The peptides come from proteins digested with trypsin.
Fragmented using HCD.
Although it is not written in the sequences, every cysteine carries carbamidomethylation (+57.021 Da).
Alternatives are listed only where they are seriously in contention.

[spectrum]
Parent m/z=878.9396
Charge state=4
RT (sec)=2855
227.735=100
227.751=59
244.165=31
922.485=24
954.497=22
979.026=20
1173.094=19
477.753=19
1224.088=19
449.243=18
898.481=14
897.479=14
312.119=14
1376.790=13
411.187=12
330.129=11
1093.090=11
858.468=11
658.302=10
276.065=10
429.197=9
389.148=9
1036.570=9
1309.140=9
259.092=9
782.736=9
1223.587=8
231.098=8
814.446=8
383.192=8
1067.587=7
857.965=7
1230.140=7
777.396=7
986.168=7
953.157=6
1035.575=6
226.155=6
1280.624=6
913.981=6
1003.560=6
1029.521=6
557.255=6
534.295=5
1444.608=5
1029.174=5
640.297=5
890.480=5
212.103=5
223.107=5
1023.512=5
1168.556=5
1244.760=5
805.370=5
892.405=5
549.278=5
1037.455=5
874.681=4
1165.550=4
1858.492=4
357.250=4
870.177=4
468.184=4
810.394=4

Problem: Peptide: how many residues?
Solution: Residues: 31.

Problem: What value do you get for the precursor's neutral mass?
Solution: 3511.729 Da, found by subtracting 1.00728 from the m/z and multiplying the difference by 4.

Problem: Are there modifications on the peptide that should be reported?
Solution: No, none to report.

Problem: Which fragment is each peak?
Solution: 244.165 y(2) +PK, 357.250 y(3) +L, 897.479 y(8), 449.243 y(8)(2+), 954.497 y(9) +G, 477.753 y(9)(2+), 1067.587 y(10) +L, 534.295 y(10)(2+), 1376.790 y(13) +PIV, 814.446 y(15)(2+) +NH, 857.965 y(16)(2+) +S, 922.485 y(17)(2+) +E, 979.026 y(18)(2+) +I, 1035.575 y(19)(2+) +L, 1093.090 y(20)(2+) +D, 1173.094 y(21)(2+) +C, 986.168 y(26)(3+), 259.092 b(2) +EE, 330.129 b(3) +A, 429.197 b(4) +V, 557.255 b(5) +Q, 658.302 b(6) +T, 805.370 b(7) +F, 892.405 b(8) +S, 1168.556 b(10) +YL, 1223.587 b(21)(2+), 226.155 y(2)-18, 913.981 y(17)-17(2+), 312.119 b(3)-18, 411.187 b(4)-18, 640.297 b(6)-18, 1037.455 b(9)-18, 231.098 a(2), 874.681 precursor-17(4+), 212.103 int. PN, 276.065 int. CD, 389.148 int. LCD, 468.184 int. ESNH, 858.468 y(16)(2+) 13C, 898.481 y(8) 13C, 1224.088 b(21)(2+) 13C

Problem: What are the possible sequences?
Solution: EEAVQTFSYLCDLIESNHPIVLGPNNTNLPK
How sure: 99%

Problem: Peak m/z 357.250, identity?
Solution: Ion: y(3). m/z: 357.250. Corresponds to the last 3 residues (LPK), charge 1+.

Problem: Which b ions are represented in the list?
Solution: b2, b3, b4, b5, b6, b7, b8, b10 and b21.